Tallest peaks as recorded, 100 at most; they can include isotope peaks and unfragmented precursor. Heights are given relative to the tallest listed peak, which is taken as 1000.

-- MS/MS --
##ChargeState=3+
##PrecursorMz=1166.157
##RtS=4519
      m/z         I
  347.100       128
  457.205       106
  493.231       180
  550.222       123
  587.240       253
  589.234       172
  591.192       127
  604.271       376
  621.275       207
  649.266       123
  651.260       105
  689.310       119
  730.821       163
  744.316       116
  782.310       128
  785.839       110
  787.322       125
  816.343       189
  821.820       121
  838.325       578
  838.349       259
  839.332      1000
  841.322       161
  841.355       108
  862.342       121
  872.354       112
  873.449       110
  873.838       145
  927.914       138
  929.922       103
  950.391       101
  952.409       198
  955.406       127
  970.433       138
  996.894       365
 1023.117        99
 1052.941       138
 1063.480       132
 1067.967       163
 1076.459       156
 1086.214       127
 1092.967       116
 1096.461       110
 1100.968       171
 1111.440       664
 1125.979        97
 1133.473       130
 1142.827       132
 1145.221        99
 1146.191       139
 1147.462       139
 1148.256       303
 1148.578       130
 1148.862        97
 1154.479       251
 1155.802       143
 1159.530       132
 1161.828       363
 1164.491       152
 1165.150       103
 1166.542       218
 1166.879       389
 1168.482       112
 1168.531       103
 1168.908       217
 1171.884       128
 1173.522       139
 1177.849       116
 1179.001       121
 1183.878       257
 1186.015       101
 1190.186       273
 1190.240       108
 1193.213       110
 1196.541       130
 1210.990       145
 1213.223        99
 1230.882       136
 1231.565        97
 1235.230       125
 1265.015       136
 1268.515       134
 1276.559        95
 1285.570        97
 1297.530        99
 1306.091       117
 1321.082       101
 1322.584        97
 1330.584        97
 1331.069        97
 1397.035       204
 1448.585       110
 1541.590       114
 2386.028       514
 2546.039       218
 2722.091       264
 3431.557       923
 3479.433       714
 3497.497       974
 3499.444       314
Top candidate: GDIGNFTADANGN(deam)GSITFTTDEWC(cam)IGC(cam)EDETK, medium; or GDIGNFTADANGNGSITFTTDEWC(cam)IGC(cam)EDETK selected as M+1, very low
Deamidation and a 13C precursor both add about 1 Da.
Protein match: Superoxide dismutase [Cu-Zn] (SAMN05444388_102317, A0A1M6XA51); Precursor neutral mass: 3495.449 Da
What each peak is, assuming the first: int(GC(cam)E) = 347.100, b(5) = 457.205, b(6)-NH3 = 587.240, b(6) = 604.271, y(5) = 621.275, y(10)^2 = 649.266, y(13)^2 = 821.820, y(7) = 838.325, y(14)^2 = 872.354, y(17)^2 = 1052.941, b(11) = 1076.459, y(18)^2 = 1096.461, y(9) = 1111.440, b(12) = 1133.473, y(21)^2 = 1210.990, y(10) = 1297.530, y(12) = 1541.590, b(23) = 2386.028, b(24) = 2546.039

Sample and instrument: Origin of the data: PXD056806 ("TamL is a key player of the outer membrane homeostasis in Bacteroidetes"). Source species: Flavobacterium johnsoniae. Conditions of this sample: medium: CYE medium. Peptides were generated by digestion with trypsin. The instrument was timsTOF Pro.